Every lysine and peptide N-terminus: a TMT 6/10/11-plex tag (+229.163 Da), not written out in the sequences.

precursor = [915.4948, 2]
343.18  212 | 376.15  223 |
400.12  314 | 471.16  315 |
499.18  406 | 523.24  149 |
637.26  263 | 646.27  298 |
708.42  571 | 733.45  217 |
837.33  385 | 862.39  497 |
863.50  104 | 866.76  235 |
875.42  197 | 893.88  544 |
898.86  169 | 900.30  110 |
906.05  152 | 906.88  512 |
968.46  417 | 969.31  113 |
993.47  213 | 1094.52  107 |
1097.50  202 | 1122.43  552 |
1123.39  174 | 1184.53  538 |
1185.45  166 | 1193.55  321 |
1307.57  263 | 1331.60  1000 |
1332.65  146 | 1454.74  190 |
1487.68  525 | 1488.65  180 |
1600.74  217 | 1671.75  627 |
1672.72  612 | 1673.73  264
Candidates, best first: {"LGVFSEMEANFK": "99%"}
Modifications: only the fixed ones; Elemental formula: C78[13C]8H134N16[15N]2O23S; Theoretical neutral mass: 1828.9799 Da; Taxon: Homo sapiens; Residues the ladder does not order: none
Fragment ions: 343.18 (b1+), 376.15 (y1+), 400.12 (b2+), 471.16 (a3+), 499.18 (b3+), 523.24 (y2+), 637.26 (y3+), 646.27 (b4+), 708.42 (y4+), 733.45 (b5+), 837.33 (y5+), 862.39 (b6+), 863.50 (b6+ isotope), 906.88 (precursor-H2O++), 968.46 (y6+), 969.31 (y6+ isotope), 993.47 (b7+), 1094.52 (a8+), 1097.50 (y7+), 1122.43 (b8+), 1123.39 (b8+ isotope), 1184.53 (y8+), 1185.45 (y8+ isotope), 1193.55 (b9+), 1307.57 (b10+), 1331.60 (y9+), 1332.65 (y9+ isotope), 1454.74 (b11+), 1487.68 (y11+), 1488.65 (y11+ isotope)

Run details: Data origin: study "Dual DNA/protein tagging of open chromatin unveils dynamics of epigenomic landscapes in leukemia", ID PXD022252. Source organism: Homo sapiens. Sample conditions: material: nuclear lysate; extract: streptavidin enrichment of biotin-tagged chromatin proteins. Proteins were digested with trypsin. For these measurements the instrument was LTQ Orbitrap and fragmentation was done by CID. Low-resolution MS/MS; allow 0.5 m/z on fragment masses.